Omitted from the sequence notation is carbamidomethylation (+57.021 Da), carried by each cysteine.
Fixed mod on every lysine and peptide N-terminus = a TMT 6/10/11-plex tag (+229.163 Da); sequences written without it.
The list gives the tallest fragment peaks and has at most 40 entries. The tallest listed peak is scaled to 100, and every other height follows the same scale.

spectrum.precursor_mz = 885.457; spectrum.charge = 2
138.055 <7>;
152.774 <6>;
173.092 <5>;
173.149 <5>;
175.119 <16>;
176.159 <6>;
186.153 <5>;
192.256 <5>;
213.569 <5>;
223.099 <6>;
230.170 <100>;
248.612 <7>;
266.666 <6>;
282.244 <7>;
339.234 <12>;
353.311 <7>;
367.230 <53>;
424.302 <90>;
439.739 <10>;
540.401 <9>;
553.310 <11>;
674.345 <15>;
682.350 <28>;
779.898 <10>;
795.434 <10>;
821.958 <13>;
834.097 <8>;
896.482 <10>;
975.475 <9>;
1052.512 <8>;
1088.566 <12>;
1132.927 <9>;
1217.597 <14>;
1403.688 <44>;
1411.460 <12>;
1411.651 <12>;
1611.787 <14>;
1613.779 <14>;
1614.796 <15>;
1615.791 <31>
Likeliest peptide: HWELTAEGEEIAR (almost certain)
Modifications: only the fixed ones; Explained intensity: 52%; Bond coverage: 8 of 12; Protein's organism: Homo sapiens; Stretches of unproven order: A6-E7, G8-E10, I11-A12
Peak annotations:
- y1, 175.119
- cleaved tag, 230.170
- a1, 339.234
- b1, 367.230
- b2, 553.310
- y6, 674.345
- b3, 682.350
- b4, 795.434
- b5, 896.482
- y9, 975.475
- y10, 1088.566
- y11, 1217.597
- y12, 1403.688
- b10, 1411.651

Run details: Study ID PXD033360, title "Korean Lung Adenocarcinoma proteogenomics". The sample was obtained from Homo sapiens. Recorded for this sample: material: lung tissue; clinical group: never-smoker lung adenocarcinoma without EGFR or ALK alteration; extract: tryptic peptides, high-pH reversed-phase fraction, global proteome; fraction: 12. The digesting enzyme was trypsin. For these measurements the instrument was Q Exactive and fragmentation was done by HCD.